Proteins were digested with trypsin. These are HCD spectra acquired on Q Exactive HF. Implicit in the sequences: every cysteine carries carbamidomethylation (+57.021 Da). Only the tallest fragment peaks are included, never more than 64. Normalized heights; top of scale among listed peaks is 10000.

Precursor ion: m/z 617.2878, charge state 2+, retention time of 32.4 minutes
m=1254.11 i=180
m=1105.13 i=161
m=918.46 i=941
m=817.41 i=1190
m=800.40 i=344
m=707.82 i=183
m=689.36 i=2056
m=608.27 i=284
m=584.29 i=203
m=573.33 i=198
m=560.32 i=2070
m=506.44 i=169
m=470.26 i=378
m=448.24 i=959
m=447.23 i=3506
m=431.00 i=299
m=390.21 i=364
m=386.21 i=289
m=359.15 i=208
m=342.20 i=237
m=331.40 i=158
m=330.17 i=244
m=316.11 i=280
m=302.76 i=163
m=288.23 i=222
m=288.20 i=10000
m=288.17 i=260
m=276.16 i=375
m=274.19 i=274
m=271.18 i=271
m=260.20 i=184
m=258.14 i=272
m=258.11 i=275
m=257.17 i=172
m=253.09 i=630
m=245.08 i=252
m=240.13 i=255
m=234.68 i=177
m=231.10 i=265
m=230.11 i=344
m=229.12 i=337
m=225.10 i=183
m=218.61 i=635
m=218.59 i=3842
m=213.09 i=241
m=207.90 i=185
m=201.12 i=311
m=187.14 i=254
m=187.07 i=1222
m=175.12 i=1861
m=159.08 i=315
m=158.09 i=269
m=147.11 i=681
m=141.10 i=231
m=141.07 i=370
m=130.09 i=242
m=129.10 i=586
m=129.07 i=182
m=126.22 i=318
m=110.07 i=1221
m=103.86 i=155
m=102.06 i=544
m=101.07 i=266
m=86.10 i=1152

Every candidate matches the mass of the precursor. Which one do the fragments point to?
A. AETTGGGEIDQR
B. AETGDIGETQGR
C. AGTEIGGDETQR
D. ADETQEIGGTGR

Which one? D, ADETQEIGGTGR. Matched b and y ions stand at 1 for A, 2 for B, 4 for C and 9 for D.

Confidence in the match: secure
Identified fragments: 86.10 (immonium L/I), 101.07 (immonium Q), 102.06 (immonium E), 158.09 (y1-NH3+), 159.08 (a2+), 175.12 (y1+), 187.07 (b2+), 316.11 (b3+), 359.15 (ETQ internal), 390.21 (y4+), 447.23 (y5+), 560.32 (y6+), 689.36 (y7+), 800.40 (y8-NH3+), 817.41 (y8+), 918.46 (y9+)